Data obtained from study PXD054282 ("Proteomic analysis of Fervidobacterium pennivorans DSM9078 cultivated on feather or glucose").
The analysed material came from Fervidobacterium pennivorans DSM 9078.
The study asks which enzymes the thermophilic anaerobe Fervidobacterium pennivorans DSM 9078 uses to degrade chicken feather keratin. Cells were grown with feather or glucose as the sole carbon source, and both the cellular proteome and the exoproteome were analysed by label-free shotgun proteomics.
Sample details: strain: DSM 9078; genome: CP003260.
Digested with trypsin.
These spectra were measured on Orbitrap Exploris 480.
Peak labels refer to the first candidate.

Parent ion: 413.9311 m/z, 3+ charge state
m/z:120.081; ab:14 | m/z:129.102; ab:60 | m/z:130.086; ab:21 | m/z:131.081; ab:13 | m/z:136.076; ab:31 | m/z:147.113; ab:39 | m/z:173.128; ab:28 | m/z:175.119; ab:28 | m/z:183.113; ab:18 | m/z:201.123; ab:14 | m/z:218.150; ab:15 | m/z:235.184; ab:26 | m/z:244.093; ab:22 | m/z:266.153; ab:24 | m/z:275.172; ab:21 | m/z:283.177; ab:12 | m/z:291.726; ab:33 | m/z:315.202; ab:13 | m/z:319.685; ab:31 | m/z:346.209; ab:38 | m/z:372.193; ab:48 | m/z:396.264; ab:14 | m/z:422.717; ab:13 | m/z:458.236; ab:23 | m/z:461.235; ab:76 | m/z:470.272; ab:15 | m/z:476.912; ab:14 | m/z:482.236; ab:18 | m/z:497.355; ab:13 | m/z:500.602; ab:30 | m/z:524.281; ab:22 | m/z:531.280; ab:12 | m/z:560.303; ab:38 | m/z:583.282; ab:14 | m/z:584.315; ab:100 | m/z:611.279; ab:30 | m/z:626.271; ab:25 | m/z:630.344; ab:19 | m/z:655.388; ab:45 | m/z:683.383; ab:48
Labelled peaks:
m/z 129.102: y1-18
m/z 130.086: y1-17
m/z 147.113: y1
m/z 201.123: y2-17
m/z 218.150: y2
m/z 315.202: y3
m/z 497.355: b4
m/z 531.280: y5
m/z 630.344: y6
Top candidate: RKVIIVESPAK (fairly confident)
Molecular formula: C56H102N16O15
Precursor mass error: +0.3 ppm
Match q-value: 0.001
Protein: DNA topoisomerase 1 (topA, H9UCV5)
Location: 36-46
Observed mass: 1238.771 Da
Further peaks fit a co-eluting peptide: LREANVVDAGAK (3+, m/z 414.90): y3 275.172, y4 346.209, y5 461.235, b4 470.272, y6 560.303, b5 584.315, b6 683.383